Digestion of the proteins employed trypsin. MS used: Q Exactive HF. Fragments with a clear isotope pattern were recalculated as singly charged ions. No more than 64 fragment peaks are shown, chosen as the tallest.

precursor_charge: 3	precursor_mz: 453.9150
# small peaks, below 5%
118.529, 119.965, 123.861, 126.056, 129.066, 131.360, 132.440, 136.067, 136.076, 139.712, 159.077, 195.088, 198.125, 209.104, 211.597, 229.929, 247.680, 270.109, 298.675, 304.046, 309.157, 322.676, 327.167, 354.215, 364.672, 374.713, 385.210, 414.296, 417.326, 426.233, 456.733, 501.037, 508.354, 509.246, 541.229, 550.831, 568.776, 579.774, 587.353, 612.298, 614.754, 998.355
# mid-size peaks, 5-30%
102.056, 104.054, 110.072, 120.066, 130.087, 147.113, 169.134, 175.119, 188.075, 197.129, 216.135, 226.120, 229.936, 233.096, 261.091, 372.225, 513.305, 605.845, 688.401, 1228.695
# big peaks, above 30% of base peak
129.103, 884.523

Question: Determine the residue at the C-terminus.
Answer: Lysine, symbol K.

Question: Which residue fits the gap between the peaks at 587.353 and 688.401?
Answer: Here the gap is 101.048, a match for threonine (T) with its residue mass of 101.048.

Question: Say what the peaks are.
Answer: y1 +K at 147.113, y3 +PQ at 372.225, y5 +SK at 587.353, y6 +T at 688.401, y8 +PV at 884.523, y11 +ESK at 1228.695, b2 +ME at 261.091, y1-H2O at 129.103, y1-NH3 at 130.087, y3-H2O at 354.215, y11-H2O^2 at 605.845, a2 at 233.096, internal-PVTS at 385.210, internal-PVTSK at 513.305, imm(E) at 102.056, imm(M) at 104.054

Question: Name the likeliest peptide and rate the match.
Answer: MESKPVTSKPQK
Chance of being right: 99%

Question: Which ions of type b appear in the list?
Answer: b2.